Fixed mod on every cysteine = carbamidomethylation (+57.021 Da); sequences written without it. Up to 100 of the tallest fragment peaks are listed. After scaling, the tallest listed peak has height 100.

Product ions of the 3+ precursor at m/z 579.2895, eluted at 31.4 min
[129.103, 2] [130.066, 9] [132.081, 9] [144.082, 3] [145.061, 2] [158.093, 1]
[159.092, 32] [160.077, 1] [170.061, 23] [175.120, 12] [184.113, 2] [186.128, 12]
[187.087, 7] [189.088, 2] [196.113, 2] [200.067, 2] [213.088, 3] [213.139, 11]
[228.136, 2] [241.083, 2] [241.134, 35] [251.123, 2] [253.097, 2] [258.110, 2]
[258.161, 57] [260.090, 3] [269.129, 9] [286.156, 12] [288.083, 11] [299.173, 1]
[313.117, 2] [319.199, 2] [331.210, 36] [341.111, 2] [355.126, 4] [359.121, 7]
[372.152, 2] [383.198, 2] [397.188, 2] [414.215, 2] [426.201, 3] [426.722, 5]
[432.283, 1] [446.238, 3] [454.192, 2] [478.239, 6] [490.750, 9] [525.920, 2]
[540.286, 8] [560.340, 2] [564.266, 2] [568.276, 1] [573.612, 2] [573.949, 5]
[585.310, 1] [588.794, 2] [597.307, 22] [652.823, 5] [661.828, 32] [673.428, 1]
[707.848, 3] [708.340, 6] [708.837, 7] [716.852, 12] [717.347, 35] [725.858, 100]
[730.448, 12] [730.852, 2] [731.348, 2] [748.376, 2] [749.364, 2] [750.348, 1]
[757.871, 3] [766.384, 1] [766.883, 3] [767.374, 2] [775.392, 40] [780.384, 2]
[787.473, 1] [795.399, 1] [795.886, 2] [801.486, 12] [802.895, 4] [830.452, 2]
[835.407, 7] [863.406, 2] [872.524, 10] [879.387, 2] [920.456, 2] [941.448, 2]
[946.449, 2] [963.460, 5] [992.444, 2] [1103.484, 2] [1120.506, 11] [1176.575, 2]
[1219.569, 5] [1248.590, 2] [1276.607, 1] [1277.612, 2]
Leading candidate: WVQENVQSYRDGVR
Chance of being right: 0.99
Modifications: none | Formula: C75H114N24O24 | Explained intensity: 60% | Bond coverage: 10 of 13 | Precursor neutral mass: 1734.847 Da | Order taken from the database: S8-R10, G12-V13
Ion assignments: y(1)-NH3 = 158.093 | imm. W = 159.092 | y(1) = 175.120 | int VQ = 228.136 | int QE = 258.110 | a(2) = 258.161 | b(2) = 286.156 | y(3) = 331.210 | int QEN = 372.152 | b(3)-NH3 = 397.188 | b(3) = 414.215 | y(7)++ = 426.722 | y(4) = 446.238 | y(8)++ = 490.750 | y(9)++ = 540.286 | p-NH3+++ = 573.612 | y(5)-NH3 = 585.310 | y(10)-NH3++ = 588.794 | y(10)++ = 597.307 | y(11)-H2O++ = 652.823 | y(11)++ = 661.828 | y(12)-H2O++ = 716.852 | y(12)-NH3++ = 717.347 | y(12)++ = 725.858 | y(6)-NH3 = 748.376 | y(13)-H2O++ = 766.384 | y(13)-NH3++ = 766.883 | y(13)++ = 775.392 | y(7)-NH3 = 835.407 | y(8)-NH3 = 963.460 | y(10)-NH3 = 1176.575

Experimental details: The sample was digested using trypsin. Acquired on Q Exactive with HCD.